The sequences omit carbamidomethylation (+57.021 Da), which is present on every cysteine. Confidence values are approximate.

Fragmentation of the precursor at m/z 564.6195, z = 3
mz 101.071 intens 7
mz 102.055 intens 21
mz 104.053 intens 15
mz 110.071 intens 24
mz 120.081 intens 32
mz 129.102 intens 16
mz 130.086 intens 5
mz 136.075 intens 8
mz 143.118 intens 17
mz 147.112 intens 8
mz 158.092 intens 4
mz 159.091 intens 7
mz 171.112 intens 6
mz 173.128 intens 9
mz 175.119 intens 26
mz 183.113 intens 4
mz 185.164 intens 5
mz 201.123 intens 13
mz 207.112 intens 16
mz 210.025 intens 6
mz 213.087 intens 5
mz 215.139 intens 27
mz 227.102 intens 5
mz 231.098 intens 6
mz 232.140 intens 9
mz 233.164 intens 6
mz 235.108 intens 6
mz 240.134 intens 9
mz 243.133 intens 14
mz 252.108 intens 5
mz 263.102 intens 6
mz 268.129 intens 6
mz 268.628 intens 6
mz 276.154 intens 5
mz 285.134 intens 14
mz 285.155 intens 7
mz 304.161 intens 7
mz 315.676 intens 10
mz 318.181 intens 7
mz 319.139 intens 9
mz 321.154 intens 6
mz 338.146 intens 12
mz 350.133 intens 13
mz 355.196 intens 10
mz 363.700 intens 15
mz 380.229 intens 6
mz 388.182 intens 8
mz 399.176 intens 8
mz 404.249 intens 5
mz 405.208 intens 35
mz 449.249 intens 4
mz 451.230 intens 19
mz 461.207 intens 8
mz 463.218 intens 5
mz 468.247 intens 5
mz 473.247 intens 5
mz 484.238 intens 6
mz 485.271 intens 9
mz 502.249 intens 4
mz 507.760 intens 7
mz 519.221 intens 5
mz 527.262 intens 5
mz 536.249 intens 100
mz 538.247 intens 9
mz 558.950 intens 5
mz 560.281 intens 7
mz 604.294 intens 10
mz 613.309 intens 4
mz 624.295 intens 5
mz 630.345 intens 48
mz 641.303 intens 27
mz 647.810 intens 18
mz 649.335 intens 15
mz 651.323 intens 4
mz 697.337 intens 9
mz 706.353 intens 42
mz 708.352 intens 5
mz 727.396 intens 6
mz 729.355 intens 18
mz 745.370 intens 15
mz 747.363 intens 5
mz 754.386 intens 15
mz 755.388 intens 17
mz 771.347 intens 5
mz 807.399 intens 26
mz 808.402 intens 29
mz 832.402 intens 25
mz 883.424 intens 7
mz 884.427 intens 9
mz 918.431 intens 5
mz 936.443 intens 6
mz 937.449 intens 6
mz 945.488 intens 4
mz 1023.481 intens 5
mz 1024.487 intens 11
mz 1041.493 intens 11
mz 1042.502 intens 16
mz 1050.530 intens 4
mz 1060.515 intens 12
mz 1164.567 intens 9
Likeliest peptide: QGVLSFDLSDPEKEK
ID confidence: 99%
Alternative assignments: none in contention
Formula: C74H118N18O27; Monoisotopic mass: 1690.8414 Da; Precursor error: -2.8 ppm; Measured neutral mass: 1690.837 Da; Order not shown by the fragments: Q1-V3, P11-E12
Fragment annotation:
a1	101.071
imm(E)	102.055
imm(F)	120.081
y1-H2O	129.102
y1-NH3	130.086
y1	147.112
a2	158.092
b3-NH3	268.129
y2	276.154
b3	285.155
y5²⁺	315.676
internal SFD	350.133
internal PEK	355.196
b4-H2O	380.229
y3	404.249
internal LSFD	463.218
b5-NH3	468.247
y8²⁺	473.247
internal PEKE	484.238
b5	485.271
precursor-NH3³⁺	558.950
y10²⁺	604.294
y5	630.345
y11²⁺	647.810
b7-H2O	729.355
y6	745.370
b7	747.363
y7	832.402
y8	945.488
y9-H2O	1042.502
y9	1060.515

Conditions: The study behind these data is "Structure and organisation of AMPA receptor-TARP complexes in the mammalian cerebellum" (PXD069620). The sample was sourced from Sus scrofa domesticus. Native AMPA receptor complexes were purified from pig cerebellar synaptosomes with a GluA4-selective nanobody and analysed by label-free semi-quantitative proteomics to define core subunit and auxiliary subunit (TARP) composition. Triplicate purifications compared digitonin solubilisation, solubilisation with LMNG, and digitonin solubilisation after immunodepletion of GluA2. Conditions of this sample: material: cerebellar synaptosome AMPA receptor complexes; treatment: GluA4 nanobody (Nb74) pull-down. The sample was digested using trypsin. Mass spectrometer Q Exactive Plus, fragmentation HCD.